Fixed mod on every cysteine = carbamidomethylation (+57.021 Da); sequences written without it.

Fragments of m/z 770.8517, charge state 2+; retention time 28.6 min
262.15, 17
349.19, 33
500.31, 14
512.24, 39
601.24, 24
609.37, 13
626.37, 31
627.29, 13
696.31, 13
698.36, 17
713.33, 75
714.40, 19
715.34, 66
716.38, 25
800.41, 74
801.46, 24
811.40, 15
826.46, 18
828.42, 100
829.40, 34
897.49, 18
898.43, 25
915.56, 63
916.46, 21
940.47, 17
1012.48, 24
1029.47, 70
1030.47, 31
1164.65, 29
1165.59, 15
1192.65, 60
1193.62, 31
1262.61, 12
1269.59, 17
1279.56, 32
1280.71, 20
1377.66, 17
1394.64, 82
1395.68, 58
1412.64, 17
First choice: RDNNTNLSNYSDK [0.99]
Modifications: none | Calculated monoisotopic mass: 1539.6914 Da | Precursor error: -1.6 ppm | Backbone bonds with an ion: 10 of 12 | Protein match: Uncharacterized protein (mhp493, Q600G2) | Organism: Mesomycoplasma hyopneumoniae | Observed mass: 1539.689 Da
Annotated peaks: y2+ (262.15); y3+ (349.19); b4+ (500.31); y4+ (512.24); b5+ (601.24); y5-NH3+ (609.37); y5+ (626.37); y5+ iso1 (627.29); y6-NH3+ (696.31); y6+ (713.33); y6+ iso1 (714.40); b6+ (715.34); b6+ iso1 (716.38); b7-NH3+ (811.40); y7+ (826.46); b7+ (828.42); b7+ iso1 (829.40); b8-H2O+ (897.49); b8-NH3+ (898.43); b8+ (915.56); b8+ iso1 (916.46); y8+ (940.47); b9-NH3+ (1012.48); b9+ (1029.47); b9+ iso1 (1030.47); b10+ (1192.65); b10+ iso1 (1193.62); b11-NH3+ (1262.61); y11+ (1269.59); b11+ (1279.56); b11+ iso1 (1280.71); b12-NH3+ (1377.66); b12+ (1394.64); b12+ iso1 (1395.68)

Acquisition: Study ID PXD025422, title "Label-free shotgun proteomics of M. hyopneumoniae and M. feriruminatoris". Organisms in this study: Mesomycoplasma hyopneumoniae 232 and Mycoplasma feriruminatoris. Recorded for this sample: strain: 232; material: cells; medium: Hayflick medium without glucose with 0.5% sodium pyruvate; time: 48 h growth. Protein digestion was performed with trypsin. Which instrument and fragmentation? LTQ Orbitrap Velos and CID. Fragment m/z values are accurate only to about 0.5.